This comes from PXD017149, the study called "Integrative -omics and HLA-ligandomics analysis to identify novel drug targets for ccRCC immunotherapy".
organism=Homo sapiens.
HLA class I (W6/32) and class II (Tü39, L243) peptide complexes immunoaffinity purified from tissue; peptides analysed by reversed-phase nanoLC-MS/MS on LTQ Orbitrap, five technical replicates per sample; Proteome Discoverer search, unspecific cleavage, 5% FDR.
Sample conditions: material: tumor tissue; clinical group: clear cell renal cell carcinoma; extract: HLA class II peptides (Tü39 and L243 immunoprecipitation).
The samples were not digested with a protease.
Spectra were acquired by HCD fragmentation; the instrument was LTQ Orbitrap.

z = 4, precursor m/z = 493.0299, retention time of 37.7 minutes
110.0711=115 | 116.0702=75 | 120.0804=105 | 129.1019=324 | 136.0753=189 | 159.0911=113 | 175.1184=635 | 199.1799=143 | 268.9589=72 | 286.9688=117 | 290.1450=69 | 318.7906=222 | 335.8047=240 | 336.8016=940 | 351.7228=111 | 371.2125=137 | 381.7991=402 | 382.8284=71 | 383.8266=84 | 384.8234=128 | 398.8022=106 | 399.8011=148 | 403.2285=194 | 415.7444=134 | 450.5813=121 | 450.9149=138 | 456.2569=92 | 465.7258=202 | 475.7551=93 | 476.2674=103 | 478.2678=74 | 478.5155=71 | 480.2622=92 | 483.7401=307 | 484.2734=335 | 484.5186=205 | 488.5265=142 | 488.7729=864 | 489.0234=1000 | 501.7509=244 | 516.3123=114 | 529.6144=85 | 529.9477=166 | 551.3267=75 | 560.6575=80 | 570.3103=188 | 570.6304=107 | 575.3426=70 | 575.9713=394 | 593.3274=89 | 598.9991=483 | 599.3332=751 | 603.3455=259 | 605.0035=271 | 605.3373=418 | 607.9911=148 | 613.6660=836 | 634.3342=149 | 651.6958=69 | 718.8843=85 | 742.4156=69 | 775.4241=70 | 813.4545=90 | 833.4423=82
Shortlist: {"LLRYRNWHARSLLDR": "99%"}
PTMs: none
Error: -0.7 ppm
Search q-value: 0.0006
From protein: Calsyntenin-1 (CLSTN1, O94985)
Species: Homo sapiens
Annotation:
110.0711=115 <imm(H)> | 116.0702=75 <?> | 120.0804=105 <?> | 129.1019=324 <?> | 136.0753=189 <imm(Y)> | 159.0911=113 <imm(W)> | 175.1184=635 <y1> | 199.1799=143 <a2> | 268.9589=72 <?> | 286.9688=117 <?> | 290.1450=69 <y2> | 318.7906=222 <?> | 335.8047=240 <?> | 336.8016=940 <?> | 351.7228=111 <b5++> | 371.2125=137 <?> | 381.7991=402 <?> | 382.8284=71 <?> | 383.8266=84 <?> | 384.8234=128 <?> | 398.8022=106 <?> | 399.8011=148 <?> | 403.2285=194 <y3> | 415.7444=134 <y7++> | 450.5813=121 <?> | 450.9149=138 <?> | 456.2569=92 <b10+++> | 465.7258=202 <?> | 475.7551=93 <?> | 476.2674=103 <?> | 478.2678=74 <?> | 478.5155=71 <?> | 480.2622=92 <?> | 483.7401=307 <?> | 484.2734=335 <y8++> | 484.5186=205 <?> | 488.5265=142 <p-H2O++++> | 488.7729=864 <p-NH3++++> | 489.0234=1000 <p-NH3++++ 13C> | 501.7509=244 <?> | 516.3123=114 <y4> | 529.6144=85 <y12+++> | 529.9477=166 <?> | 551.3267=75 <?> | 560.6575=80 <b13+++> | 570.3103=188 <b8++> | 570.6304=107 <?> | 575.3426=70 <?> | 575.9713=394 <?> | 593.3274=89 <?> | 598.9991=483 <b14+++> | 599.3332=751 <b14+++ 13C> | 603.3455=259 <y5> | 605.0035=271 <?> | 605.3373=418 <?> | 607.9911=148 <?> | 613.6660=836 <?> | 634.3342=149 <y10++> | 651.6958=69 <?> | 718.8843=85 <b11-NH3++> | 742.4156=69 <y6-NH3> | 775.4241=70 <b12-NH3++> | 813.4545=90 <y7-NH3> | 833.4423=82 <?>